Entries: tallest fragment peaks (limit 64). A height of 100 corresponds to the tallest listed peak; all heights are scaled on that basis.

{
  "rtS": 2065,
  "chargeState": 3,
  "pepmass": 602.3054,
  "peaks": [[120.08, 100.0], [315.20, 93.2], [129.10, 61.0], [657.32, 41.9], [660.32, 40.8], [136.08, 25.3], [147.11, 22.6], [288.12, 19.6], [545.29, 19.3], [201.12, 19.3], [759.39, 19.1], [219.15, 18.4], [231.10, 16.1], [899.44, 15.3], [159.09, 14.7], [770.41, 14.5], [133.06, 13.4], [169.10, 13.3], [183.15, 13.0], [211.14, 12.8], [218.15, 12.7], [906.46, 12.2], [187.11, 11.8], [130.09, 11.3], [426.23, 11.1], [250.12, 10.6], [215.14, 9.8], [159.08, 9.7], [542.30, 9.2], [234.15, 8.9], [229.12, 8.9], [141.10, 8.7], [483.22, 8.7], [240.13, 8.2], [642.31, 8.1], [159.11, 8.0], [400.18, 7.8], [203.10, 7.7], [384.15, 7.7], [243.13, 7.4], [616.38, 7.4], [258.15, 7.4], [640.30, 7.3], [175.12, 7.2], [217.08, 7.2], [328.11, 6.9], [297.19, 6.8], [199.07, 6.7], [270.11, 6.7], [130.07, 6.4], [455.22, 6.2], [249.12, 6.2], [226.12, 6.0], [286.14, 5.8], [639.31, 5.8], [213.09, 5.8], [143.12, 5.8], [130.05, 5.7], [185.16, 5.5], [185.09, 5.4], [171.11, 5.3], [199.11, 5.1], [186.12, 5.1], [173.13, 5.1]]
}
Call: KENGLDIEFVDTEPAK
Confidence in the match: 99%
Close rivals: none in contention
Modified residues: none; Chemical formula: C79H125N19O29; Calculated mass: 1803.8891 Da; Intensity explained: 68%; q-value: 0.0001; Precursor neutral mass: 1803.894 Da; Termini: one end was not made by the enzyme; Stretches of unproven order: K1-E2, N3-L5, D11-E13
Fragment annotation: 147.11 [y1], 218.15 [y2], 315.20 [y3], 660.32 [y6], 759.39 [y7], 906.46 [y8], 258.15 [b2], 542.30 [b5], 657.32 [b6], 770.41 [b7], 899.44 [b8], 129.10 [y1-H2O], 130.09 [y1-NH3], 201.12 [y2-NH3], 297.19 [y3-H2O], 426.23 [y4-H2O], 642.31 [y6-H2O], 240.13 [b2-H2O], 639.31 [b6-H2O], 141.10 [PA-CO internal], 143.12 [GL-CO internal], 169.10 [PA internal], 171.11 [GL internal], 199.07 [DT-H2O internal], 203.10 [TE-CO internal], 213.09 [TE-H2O internal], 215.14 [IE-CO internal], 217.08 [DT internal], 229.12 [LD internal], 231.10 [TE internal], 243.13 [IE internal], 286.14 [GLD internal], 400.18 [NGLD internal], 120.08 [F immonium]

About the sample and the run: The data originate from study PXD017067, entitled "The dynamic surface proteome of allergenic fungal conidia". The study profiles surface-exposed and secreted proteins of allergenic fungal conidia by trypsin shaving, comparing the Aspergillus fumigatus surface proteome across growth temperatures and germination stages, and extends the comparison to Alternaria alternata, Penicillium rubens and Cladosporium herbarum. Conditions of this sample: organism: Alternaria alternata; material: resting conidia. The digestion used trypsin. Instrument of acquisition: Q Exactive.